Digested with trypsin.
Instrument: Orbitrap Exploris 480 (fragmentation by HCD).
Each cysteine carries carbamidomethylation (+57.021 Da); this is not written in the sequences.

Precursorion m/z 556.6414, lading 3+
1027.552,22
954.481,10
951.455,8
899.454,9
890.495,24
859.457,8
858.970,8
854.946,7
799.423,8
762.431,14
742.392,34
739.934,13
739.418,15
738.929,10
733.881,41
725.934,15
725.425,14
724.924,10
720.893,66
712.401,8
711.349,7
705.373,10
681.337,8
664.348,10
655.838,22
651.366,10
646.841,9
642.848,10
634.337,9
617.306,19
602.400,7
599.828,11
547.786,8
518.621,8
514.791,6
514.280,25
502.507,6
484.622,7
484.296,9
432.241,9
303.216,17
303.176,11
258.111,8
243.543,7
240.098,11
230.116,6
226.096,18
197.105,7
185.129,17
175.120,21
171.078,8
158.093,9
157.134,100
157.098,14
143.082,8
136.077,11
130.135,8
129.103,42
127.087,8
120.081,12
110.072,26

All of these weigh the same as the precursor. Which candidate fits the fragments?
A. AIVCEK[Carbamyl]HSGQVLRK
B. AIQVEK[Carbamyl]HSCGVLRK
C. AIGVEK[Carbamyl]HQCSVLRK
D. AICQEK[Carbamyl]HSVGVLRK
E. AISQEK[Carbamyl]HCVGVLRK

Option C: AIGVEK[Carbamyl]HQCSVLRK. A count of matched b and y ions gives 3 for A, 4 for B, 10 for C, 3 for D and 3 for E.

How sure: fairly high
Assigned peaks:
ion	m/z
immonium H	110.072
y1-18	129.103
int. GV	157.098
a2	157.134
b2	185.129
y2	303.216
y8^2	514.280
y9^2	599.828
y5	602.400
y10-17^2	655.838
y10^2	664.348
y11-17^2	705.373
y12-17^2	733.881
y12^2	742.392
y6	762.431
y7	890.495
y8	1027.552